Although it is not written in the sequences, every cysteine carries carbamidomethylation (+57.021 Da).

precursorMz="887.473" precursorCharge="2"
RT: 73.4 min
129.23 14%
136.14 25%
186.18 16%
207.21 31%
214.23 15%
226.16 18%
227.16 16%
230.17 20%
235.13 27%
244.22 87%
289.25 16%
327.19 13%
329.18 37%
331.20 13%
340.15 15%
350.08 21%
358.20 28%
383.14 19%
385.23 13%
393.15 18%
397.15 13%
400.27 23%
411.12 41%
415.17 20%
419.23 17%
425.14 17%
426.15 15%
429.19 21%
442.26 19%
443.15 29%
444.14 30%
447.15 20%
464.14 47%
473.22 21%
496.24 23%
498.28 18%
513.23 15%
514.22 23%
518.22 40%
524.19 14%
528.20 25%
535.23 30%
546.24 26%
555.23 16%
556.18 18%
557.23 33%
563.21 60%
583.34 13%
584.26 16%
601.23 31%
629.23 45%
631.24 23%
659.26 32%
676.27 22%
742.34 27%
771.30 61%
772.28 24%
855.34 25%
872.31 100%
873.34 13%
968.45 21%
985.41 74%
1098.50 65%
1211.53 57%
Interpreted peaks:
y(8) 872.31
y(2) 244.22
y(9) 985.41
y(10) 1098.50
y(7) 771.30
b(5) 563.21
y(11) 1211.53
b(4) 464.14
b(6)-NH3 659.26
y(5) 601.23
a(5) 535.23
b(2) 235.13
b(5)-NH3 546.24
y(8)-NH3 855.34
imm. Y 136.14
b(6) 676.27
y(9)-NH3 968.45
y(4) 473.22
b(3) 350.08
b(4)-NH3 447.15
y(2)-H2O 226.16
y(8) isotope 873.34
Peptide: AYDNVLLITGIQNDPK - 0.99
Modified residues: none; Formula: C79H128N20O26; Theoretical neutral mass: 1772.9309 Da; Intensity explained: 49%; Cleavages seen: 11 of 15; Taxon: Salmonella phage; Observed mass: 1772.931 Da

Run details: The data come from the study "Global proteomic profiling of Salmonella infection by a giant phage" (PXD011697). Sample source (organism): Salmonella phage SPN3US. Sample conditions: material: cells; medium: M9CA medium with glucose. Proteins were digested with trypsin. Note that the instrument was Orbitrap Fusion Lumos. Fragments were measured at unit resolution, so match them within 0.5 m/z.